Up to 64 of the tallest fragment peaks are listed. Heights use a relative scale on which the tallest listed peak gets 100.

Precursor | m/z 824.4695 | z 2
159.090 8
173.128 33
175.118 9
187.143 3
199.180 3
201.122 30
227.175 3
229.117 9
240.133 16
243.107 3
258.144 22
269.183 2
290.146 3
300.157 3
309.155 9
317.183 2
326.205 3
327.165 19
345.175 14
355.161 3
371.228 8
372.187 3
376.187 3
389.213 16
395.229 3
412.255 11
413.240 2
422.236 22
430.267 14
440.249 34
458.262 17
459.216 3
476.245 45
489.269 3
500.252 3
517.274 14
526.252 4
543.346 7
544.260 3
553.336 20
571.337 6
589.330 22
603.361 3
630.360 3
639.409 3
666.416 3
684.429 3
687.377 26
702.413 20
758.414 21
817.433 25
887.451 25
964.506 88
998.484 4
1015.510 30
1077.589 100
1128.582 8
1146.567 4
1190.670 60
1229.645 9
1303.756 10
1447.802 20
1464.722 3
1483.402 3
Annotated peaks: {"173.128": "a2", "199.180": "LI-CO internal", "201.122": "b2", "227.175": "LI internal", "229.117": "DI internal", "240.133": "b3-H2O", "243.107": "NQ internal", "258.144": "b3", "317.183": "a4", "327.165": "b4-H2O", "345.175": "b4", "371.228": "LGSL internal", "372.187": "y3-NH3", "376.187": "LFD internal", "389.213": "y3", "430.267": "a5", "440.249": "b5-H2O", "458.262": "b5", "459.216": "y4-NH3", "476.245": "y4", "489.269": "ILFD internal", "543.346": "a6", "553.336": "b6-H2O", "571.337": "b6", "589.330": "y5", "666.416": "b7-H2O", "684.429": "b7", "702.413": "y6", "817.433": "y7", "964.506": "y8", "1077.589": "y9", "1190.670": "y10", "1303.756": "y11", "1447.802": "y13"}
Best candidate: SLGSLILFDILSNQK
Certainty: firm
PTMs: none
Precursor error: +0.1 ppm
Bonds covered: 11 of 14
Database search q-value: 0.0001
Protein's organism: Homo sapiens

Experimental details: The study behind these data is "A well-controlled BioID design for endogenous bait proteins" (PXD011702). The sample comes from Homo sapiens. Experimental condition: strain: HCT116; material: cells; treatment: doxorubicin and biotin; dose: doxorubicin 1 µM; biotin 50 µM; time: 24 h; medium: McCoy's 5A with dialyzed FBS; extract: streptavidin enrichment of biotinylated proteins. Enzymatic digestion was performed using trypsin. Instrument used: Q Exactive. Fragment m/z values are singly charged equivalents where a charge could be assigned, and as recorded otherwise.